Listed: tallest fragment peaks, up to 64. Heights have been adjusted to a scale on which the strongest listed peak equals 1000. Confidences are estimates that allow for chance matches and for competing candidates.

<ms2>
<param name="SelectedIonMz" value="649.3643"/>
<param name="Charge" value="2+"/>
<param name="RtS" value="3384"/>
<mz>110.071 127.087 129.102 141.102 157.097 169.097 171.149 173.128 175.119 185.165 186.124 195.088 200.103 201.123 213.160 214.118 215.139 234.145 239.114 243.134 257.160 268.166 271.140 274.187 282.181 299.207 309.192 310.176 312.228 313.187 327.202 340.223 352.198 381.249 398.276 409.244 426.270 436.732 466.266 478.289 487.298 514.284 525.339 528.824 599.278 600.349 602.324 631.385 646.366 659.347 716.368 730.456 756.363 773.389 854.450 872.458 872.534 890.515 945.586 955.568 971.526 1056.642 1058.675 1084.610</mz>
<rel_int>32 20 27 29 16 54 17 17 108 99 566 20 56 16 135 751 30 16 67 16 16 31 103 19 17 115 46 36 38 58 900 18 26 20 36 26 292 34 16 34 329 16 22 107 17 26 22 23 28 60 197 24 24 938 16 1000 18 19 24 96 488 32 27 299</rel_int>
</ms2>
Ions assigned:
| m/z | ion |
|---|---|
| 175.119 | y1 |
| 274.187 | y2 |
| 487.298 | y5 |
| 602.324 | y6 |
| 659.347 | y7 |
| 716.368 | y8 |
| 773.389 | y9 |
| 872.458 | y10 |
| 436.732 | y10²⁺ |
| 971.526 | y11 |
| 1084.610 | y12 |
| 214.118 | b2 |
| 327.202 | b3 |
| 426.270 | b4 |
| 525.339 | b5 |
| 257.160 | y2-NH3 |
| 756.363 | y9-NH3 |
| 854.450 | y10-H2O |
| 309.192 | b3-H2O |
| 310.176 | b3-NH3 |
| 409.244 | b4-NH3 |
| 186.124 | a2 |
| 299.207 | a3 |
| 398.276 | a4 |
| 129.102 | internal VG-CO |
| 157.097 | internal VG |
| 185.165 | internal VL-CO |
| 213.160 | internal VL |
| 271.140 | internal VGGG |
| 312.228 | internal VLV |
| 313.187 | internal VVGG |
Peptide matches: {"NVLVVGGGDGGVVR": "99%"}
Elemental formula: C55H96N18O18; Calculated monoisotopic mass: 1296.7150 Da; Matched intensity: 87%; Bond coverage: 10 of 13; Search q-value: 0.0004; Protein match: Saccharopine dehydrogenase (A0A0F7SZ29); Residues: 89-102; Species: Phaffia rhodozyma; Measured neutral mass: 1296.714 Da; Stretches of unproven order: N1-V2, G10-V12

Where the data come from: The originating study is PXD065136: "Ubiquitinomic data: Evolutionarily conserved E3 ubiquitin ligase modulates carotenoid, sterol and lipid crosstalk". The sample was obtained from Phaffia rhodozyma. Sample details: strain: CBS 6938; material: cells; time: 12 h culture; extract: K-ε-GG ubiquitin remnant peptide enrichment. Proteins were proteolysed with trypsin. Data were collected with HCD fragmentation on Q Exactive HF-X.